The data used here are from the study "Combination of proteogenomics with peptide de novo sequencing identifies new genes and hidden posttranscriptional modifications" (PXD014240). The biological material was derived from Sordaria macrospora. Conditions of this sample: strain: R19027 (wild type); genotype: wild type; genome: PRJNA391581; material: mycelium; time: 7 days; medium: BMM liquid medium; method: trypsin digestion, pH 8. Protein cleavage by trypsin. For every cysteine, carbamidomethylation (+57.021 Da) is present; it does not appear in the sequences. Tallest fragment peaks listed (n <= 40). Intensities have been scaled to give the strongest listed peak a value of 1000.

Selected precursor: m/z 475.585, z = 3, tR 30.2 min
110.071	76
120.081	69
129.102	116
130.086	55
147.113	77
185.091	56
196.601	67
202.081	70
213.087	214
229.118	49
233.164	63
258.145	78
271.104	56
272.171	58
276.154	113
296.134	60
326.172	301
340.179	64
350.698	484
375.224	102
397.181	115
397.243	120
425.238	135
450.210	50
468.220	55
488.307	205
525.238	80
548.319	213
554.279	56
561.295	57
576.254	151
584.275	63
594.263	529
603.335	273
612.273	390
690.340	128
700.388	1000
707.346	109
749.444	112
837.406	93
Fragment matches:
110.071,H immonium
129.102,y1-H2O
130.086,y1-NH3
147.113,y1
185.091,internal PD-CO
213.087,internal PD
229.118,internal DL
258.145,y2-H2O
276.154,y2
296.134,b3
326.172,internal LPD
350.698,y6 2+
375.224,y3
397.181,b4
425.238,internal PDLV
450.210,b5-H2O
468.220,b5
488.307,y4
525.238,b6
554.279,internal PDLVE
584.275,a7
594.263,b7-H2O
603.335,y5
612.273,b7
700.388,y6
707.346,b8-H2O
Shortlist:
1. ASHTAGSLPDLVEK, probability 99%
Modifications: none | Molecular formula: C61H101N17O22 | Monoisotopic mass: 1423.7307 Da | Bonds covered: 11 of 13 | Protein: Pathogen-related protein (SMACR_04517, A0A8S8ZL41) | Protein positions: 64-77 | Precursor neutral mass: 1423.733 Da | Order not shown by the fragments: A1-H3